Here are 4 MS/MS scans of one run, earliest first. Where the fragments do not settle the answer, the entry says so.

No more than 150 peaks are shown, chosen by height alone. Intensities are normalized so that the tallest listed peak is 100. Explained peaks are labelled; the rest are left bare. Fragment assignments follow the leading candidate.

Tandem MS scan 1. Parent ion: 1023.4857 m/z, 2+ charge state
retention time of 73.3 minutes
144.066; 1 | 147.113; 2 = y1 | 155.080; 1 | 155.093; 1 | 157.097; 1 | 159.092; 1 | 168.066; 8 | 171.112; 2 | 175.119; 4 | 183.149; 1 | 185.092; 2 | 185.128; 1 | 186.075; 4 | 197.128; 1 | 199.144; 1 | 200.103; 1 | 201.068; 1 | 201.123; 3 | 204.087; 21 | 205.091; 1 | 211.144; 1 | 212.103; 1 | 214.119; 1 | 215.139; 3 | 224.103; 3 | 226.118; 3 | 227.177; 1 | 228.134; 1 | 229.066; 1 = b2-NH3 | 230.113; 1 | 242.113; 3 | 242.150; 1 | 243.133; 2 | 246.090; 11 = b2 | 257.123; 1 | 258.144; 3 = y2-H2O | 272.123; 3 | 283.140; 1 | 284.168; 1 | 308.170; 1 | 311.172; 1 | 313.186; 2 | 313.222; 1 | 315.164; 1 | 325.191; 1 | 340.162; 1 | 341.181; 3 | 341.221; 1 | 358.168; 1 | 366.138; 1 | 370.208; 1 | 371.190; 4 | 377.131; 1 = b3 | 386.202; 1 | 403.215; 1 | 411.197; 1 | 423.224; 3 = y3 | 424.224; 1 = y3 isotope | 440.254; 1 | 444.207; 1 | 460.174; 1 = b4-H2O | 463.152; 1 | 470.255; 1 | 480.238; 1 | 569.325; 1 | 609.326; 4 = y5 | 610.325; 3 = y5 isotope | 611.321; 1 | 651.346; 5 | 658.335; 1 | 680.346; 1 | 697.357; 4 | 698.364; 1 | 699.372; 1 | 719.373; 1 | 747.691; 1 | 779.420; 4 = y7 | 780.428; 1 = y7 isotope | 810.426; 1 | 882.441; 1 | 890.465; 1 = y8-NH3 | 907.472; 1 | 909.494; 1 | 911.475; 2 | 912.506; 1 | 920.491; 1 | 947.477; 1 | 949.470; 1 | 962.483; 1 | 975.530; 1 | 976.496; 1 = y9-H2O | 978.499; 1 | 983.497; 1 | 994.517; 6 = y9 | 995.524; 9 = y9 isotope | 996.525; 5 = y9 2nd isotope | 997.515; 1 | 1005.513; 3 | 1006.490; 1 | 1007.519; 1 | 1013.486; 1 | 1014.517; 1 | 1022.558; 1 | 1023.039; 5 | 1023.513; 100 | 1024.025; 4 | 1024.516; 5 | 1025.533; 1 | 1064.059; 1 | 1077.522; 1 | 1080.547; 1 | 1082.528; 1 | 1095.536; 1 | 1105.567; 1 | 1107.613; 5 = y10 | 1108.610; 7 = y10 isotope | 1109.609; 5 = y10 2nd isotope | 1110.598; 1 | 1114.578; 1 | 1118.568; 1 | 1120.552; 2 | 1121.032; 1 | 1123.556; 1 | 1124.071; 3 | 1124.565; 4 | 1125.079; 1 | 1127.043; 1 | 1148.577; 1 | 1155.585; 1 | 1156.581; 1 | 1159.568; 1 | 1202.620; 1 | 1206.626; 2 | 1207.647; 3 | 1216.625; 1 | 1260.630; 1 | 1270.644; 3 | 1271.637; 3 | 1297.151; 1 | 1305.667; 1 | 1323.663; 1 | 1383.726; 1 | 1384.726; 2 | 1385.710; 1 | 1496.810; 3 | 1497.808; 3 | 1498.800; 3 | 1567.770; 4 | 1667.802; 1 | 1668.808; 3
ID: MNMTDDEVISQGLSVFEK as its M+3 isotope (0.90)

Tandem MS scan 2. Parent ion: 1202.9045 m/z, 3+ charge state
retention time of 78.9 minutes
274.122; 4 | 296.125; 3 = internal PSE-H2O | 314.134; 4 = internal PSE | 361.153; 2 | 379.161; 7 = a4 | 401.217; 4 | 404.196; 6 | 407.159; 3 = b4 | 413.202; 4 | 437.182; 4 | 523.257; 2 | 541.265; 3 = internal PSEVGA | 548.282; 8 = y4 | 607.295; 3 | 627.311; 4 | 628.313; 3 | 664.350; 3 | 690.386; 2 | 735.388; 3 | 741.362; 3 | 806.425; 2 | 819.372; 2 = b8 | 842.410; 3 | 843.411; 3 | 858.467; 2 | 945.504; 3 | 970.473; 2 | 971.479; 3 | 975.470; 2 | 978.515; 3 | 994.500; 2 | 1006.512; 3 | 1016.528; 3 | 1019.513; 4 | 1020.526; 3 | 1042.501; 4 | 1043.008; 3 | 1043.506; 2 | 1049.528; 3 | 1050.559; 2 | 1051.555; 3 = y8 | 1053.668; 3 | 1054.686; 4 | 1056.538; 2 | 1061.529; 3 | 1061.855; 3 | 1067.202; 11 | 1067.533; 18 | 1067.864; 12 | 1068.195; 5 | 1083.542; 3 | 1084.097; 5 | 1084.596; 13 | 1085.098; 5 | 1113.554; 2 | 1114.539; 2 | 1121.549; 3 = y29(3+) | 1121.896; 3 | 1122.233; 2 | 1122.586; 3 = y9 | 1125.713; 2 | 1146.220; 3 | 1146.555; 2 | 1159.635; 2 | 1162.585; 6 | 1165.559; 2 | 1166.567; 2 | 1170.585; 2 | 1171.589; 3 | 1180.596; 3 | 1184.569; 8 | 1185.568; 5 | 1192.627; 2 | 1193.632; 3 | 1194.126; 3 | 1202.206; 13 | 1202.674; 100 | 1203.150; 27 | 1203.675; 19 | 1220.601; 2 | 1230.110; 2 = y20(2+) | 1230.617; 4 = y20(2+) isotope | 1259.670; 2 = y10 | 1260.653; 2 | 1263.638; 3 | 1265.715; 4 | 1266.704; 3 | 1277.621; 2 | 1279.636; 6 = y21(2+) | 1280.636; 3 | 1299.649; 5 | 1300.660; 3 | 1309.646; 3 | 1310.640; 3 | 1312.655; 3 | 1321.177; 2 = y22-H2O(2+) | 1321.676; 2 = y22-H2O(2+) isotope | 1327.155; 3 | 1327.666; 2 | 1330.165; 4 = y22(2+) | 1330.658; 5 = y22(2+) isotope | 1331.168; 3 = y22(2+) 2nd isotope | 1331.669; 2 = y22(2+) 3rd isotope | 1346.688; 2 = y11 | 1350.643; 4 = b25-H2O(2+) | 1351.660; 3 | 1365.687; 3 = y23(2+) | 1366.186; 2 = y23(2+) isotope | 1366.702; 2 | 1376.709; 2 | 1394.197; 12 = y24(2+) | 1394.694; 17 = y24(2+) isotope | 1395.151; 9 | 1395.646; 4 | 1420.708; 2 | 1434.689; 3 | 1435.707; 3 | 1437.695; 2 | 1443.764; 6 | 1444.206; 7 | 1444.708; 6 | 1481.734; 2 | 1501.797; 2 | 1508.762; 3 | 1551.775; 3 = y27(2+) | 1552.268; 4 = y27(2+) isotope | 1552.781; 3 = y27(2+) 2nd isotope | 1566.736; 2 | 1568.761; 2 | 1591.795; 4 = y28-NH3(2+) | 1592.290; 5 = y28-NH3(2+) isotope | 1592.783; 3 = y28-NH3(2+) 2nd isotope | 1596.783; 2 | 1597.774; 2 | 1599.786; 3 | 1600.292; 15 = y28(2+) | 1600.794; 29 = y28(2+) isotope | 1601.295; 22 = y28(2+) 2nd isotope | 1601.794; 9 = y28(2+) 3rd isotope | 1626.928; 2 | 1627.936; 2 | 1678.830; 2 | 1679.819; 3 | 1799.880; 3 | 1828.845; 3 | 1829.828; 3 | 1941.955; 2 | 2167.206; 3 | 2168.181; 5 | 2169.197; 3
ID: GDAYPSEVGATVNQVMHELNFSHAYQLVWQSK as its M+1 isotope (0.90)

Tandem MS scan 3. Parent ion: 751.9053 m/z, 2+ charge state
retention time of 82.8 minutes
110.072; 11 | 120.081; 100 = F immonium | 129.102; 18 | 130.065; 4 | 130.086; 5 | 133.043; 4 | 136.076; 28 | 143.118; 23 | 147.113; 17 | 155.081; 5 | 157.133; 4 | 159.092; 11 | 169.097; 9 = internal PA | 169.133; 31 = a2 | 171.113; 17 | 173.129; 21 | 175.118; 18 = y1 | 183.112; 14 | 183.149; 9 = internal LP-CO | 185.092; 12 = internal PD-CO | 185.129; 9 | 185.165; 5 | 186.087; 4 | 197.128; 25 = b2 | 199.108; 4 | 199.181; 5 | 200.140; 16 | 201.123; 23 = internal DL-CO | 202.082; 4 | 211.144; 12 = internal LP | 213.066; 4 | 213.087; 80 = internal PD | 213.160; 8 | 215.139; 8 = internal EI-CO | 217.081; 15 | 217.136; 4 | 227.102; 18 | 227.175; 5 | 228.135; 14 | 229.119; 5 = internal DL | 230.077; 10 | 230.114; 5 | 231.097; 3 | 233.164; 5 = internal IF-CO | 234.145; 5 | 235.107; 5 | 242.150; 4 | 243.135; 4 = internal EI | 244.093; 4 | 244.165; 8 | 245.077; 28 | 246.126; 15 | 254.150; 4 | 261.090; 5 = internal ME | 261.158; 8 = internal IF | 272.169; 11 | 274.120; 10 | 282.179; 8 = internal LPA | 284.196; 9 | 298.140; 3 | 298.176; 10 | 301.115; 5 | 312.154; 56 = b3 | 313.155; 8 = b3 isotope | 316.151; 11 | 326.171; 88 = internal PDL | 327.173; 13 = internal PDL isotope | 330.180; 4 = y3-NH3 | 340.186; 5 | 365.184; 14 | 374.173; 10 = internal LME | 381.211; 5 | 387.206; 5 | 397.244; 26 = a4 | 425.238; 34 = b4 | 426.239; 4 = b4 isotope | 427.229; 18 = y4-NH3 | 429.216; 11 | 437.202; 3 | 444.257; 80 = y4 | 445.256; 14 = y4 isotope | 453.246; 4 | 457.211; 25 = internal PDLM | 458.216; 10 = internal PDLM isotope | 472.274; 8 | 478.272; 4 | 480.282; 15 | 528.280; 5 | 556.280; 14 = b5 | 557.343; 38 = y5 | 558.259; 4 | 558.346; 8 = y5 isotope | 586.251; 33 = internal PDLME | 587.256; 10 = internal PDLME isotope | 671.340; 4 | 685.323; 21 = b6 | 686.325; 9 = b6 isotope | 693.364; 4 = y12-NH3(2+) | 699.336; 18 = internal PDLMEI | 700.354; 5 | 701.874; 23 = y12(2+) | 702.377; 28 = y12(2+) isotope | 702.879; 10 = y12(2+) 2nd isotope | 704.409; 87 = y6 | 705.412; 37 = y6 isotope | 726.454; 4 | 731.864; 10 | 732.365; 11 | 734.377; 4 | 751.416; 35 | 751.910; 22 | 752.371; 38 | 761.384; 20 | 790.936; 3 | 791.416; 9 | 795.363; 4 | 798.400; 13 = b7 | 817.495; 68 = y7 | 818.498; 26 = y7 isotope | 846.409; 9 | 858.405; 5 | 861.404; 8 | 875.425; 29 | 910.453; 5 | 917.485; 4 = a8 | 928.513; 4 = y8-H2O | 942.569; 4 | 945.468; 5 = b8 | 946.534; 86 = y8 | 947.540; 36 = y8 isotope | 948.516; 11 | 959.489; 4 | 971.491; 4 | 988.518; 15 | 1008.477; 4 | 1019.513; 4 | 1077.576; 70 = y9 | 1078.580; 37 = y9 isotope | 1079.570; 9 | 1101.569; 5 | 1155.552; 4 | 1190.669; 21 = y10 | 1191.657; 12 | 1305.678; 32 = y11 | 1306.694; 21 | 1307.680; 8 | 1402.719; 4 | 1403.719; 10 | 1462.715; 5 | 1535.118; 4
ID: VPDLMEIFLPATR as its M+1 isotope (0.99)

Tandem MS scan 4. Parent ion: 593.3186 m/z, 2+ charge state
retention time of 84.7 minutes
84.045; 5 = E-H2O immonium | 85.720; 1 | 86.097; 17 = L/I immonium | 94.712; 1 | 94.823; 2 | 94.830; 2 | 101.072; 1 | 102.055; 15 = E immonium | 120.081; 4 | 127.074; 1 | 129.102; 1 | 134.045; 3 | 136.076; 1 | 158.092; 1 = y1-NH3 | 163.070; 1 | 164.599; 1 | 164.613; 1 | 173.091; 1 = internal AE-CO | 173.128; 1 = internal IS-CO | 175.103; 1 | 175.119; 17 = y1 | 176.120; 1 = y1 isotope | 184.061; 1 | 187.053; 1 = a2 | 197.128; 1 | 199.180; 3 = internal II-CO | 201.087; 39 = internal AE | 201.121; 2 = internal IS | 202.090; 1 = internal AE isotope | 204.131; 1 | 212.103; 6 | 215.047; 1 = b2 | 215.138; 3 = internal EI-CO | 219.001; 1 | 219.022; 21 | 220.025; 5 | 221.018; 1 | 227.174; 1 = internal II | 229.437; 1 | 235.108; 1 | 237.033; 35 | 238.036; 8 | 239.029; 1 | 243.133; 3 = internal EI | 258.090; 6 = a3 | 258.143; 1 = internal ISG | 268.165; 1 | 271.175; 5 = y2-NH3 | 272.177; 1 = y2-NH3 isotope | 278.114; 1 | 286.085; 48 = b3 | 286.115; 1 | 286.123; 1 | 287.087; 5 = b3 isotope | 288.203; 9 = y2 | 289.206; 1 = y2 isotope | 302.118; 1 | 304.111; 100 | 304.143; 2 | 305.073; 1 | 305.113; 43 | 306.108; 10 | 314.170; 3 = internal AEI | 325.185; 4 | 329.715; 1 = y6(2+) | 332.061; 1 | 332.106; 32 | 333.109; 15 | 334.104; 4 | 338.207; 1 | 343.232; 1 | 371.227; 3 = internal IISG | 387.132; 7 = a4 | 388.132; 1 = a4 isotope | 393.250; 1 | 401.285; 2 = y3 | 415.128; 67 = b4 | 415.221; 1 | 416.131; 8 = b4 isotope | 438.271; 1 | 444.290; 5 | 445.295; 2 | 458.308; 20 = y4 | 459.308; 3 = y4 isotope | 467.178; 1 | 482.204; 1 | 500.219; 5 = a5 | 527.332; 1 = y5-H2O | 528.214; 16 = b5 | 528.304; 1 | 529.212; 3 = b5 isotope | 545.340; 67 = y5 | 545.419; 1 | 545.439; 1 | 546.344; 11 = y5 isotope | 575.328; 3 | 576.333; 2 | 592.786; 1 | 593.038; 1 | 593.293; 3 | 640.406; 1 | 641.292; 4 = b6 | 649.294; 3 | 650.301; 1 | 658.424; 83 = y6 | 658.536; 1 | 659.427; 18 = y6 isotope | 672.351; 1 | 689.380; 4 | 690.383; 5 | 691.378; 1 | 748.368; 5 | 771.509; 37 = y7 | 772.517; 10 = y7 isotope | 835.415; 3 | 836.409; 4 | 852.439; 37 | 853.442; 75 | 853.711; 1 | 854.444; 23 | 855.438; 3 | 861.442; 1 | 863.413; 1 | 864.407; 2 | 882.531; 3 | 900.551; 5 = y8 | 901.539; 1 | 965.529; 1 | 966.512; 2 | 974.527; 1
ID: C(pyrocam)AAEIISGIIR (0.70)

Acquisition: The origin of the sample is Psylliodes chrysocephalus. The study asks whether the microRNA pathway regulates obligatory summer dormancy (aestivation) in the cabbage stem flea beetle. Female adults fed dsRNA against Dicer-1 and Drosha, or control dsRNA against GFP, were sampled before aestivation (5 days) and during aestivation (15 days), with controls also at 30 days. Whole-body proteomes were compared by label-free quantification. Conditions of this sample: material: whole body, adult females (pool of 4). Digestion protease: trypsin. MS/MS on Q Exactive, fragmentation by HCD.